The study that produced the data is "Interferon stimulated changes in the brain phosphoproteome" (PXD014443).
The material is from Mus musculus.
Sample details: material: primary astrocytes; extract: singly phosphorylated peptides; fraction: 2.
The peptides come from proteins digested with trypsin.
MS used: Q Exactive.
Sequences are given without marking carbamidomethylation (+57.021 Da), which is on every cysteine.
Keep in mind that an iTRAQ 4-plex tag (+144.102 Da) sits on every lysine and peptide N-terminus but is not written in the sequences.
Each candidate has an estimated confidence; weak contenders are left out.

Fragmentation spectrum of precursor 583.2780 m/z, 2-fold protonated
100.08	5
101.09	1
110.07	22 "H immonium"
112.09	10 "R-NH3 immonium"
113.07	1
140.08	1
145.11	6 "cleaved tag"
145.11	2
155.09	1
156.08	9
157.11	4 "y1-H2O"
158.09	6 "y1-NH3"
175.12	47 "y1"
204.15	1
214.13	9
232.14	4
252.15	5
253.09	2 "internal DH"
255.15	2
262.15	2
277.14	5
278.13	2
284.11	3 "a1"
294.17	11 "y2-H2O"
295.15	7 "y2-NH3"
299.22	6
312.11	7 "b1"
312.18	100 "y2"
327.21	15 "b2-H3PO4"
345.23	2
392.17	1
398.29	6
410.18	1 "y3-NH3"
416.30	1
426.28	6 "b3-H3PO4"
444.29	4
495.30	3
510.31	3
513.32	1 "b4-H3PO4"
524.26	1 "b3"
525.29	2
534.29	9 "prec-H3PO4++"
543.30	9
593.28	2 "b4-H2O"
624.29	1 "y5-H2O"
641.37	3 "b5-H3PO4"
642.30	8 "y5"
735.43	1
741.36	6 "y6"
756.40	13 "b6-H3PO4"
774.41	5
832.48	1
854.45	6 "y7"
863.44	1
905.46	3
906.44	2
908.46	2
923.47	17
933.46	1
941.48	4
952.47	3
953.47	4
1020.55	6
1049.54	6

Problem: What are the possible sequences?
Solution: S(ph)LVSQDHR
Posterior probability: 99%
Other candidates: none

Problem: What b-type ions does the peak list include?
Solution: b1 and b3.

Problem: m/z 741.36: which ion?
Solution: The peak at m/z 741.36 is y6: the last 6 residues (VSQDHR), charge 1+.

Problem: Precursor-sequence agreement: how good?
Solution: Error in ppm: +0.4 (calculated m/z 583.2778).